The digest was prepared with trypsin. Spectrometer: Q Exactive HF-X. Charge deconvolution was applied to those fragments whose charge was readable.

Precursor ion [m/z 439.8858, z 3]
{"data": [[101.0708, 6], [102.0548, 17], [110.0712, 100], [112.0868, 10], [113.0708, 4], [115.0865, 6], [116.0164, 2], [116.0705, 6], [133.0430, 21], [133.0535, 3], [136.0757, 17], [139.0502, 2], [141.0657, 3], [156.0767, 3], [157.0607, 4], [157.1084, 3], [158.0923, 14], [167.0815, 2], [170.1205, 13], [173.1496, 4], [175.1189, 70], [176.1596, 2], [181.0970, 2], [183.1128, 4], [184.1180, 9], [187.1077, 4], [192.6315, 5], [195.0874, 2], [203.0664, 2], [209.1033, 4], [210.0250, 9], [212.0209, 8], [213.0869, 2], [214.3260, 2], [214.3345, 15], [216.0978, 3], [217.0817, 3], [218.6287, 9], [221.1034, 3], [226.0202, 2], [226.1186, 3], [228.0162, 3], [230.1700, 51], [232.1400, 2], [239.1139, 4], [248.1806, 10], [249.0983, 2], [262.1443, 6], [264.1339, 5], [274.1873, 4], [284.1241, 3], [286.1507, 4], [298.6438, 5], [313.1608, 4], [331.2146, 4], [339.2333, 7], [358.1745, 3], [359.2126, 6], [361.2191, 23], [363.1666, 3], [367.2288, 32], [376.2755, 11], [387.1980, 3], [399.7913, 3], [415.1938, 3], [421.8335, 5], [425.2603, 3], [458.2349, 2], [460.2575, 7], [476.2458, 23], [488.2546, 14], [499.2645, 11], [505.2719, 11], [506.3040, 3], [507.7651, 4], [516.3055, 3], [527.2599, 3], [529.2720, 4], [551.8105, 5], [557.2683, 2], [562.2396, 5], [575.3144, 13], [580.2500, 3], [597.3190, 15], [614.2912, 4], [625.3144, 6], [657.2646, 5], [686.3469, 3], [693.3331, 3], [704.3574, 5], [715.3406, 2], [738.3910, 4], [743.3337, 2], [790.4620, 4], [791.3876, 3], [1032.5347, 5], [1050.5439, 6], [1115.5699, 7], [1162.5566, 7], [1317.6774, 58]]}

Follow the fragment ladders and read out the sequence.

A precursor at m/z 439.8858 with charge 3+ means a neutral mass of 1316.636 Da.

y series, C-terminal end first, starting from the mass of water plus a proton (19.018):
y1 175.1189: +156.1011 = R
y2 274.1873: +99.0684 = V
y3 361.2191: +87.0318 = S
y4 476.2458: +115.0267 = D
y5 575.3144: +99.0686 = V
y6 704.3574: +129.0430 = a mass that would fit E
y7 791.3876: +87.0302 = S
Gap between the last y ion and the whole peptide (MH+): 526.26 = a gap that could be C(+57.02) + H, after taking off the terminal +229.16

b ladder, starting at 1.007 for a proton, read from the N-terminus:
b1 367.2288: +366.2215 = H with the terminal +229.16
b2 527.2599: +160.0311 = C(+57.02)
b3 614.2912: +87.0313 = S
b4 743.3337: +129.0425 = a mass that would fit E

These singly charged ions give only part of the sequence: (tmt)-HC(cam)S(129.0425 Da)VDSVR.

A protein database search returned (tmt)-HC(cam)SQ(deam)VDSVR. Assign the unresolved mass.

Q(deam) accounts for the 129.0425 gap (calc. 129.043).
Total: 1316.635 Da calculated, 1316.636 Da from the precursor.

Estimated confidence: very high
Assignments: imm H 110.0712; imm R-NH3 112.0868; imm C(cam) 133.0430; y1-H2O 157.1084; y1-NH3 158.0923; y1 175.1189; b1++ 184.1180; cleaved tag 230.1700; b2++ 264.1339; y2 274.1873; b3-H2O++ 298.6438; a1 339.2333; y3 361.2191; b4-H2O++ 363.1666; b1 367.2288; y4-H2O 458.2349; y4 476.2458; a2 499.2645; b2 527.2599; y5 575.3144; b3 614.2912; y6-H2O 686.3469; y6 704.3574; a4 715.3406; b4 743.3337; y7 791.3876